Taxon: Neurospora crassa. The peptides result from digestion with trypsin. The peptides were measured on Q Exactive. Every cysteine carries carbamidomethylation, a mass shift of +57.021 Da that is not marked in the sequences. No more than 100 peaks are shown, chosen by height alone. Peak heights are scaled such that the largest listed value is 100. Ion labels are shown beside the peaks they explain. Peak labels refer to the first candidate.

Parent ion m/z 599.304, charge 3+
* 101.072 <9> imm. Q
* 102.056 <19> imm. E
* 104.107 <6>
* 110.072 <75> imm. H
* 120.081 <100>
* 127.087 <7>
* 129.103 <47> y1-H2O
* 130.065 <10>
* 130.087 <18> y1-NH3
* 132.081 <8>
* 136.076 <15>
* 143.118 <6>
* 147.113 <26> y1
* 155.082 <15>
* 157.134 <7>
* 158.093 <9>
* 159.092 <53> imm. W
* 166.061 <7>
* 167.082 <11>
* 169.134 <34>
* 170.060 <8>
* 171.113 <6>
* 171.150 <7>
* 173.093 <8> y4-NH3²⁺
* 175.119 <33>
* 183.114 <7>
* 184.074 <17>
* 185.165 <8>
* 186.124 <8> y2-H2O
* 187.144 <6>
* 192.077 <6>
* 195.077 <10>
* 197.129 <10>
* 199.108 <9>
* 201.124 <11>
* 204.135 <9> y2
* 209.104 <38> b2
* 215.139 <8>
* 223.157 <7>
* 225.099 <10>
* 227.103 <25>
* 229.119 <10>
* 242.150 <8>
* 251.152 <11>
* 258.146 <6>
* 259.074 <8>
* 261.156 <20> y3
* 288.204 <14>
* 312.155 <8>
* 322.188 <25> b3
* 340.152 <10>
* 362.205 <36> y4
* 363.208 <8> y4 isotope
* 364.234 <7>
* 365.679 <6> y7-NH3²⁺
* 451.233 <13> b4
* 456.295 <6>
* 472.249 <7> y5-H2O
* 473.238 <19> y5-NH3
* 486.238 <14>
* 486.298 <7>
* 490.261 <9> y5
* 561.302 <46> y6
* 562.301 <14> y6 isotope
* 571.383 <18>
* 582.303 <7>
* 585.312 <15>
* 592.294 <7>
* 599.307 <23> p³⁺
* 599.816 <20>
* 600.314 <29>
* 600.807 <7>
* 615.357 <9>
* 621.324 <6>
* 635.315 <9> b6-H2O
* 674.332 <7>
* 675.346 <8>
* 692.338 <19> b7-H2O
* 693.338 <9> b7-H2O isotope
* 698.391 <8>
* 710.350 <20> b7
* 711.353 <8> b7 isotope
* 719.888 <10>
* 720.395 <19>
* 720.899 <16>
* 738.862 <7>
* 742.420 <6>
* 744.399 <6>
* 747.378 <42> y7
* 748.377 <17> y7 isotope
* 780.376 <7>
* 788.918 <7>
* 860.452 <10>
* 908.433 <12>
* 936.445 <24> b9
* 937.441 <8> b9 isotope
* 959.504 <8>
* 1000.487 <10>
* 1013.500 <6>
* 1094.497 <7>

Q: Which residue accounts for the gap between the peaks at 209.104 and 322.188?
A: The separation is 113.084, consistent with leucine or isoleucine (L/I) at residue mass 113.084.

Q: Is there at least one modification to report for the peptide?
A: No modification to report.

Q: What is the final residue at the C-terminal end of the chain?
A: That is lysine (K).

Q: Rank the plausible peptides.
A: AHIETTGPEIWAQTGGK (confident)

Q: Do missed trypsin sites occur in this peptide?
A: Missed cleavages: none.

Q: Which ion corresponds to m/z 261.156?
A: The annotation at m/z 261.156 is y3, which stands for the last 3 residues (GGK), charge 1+.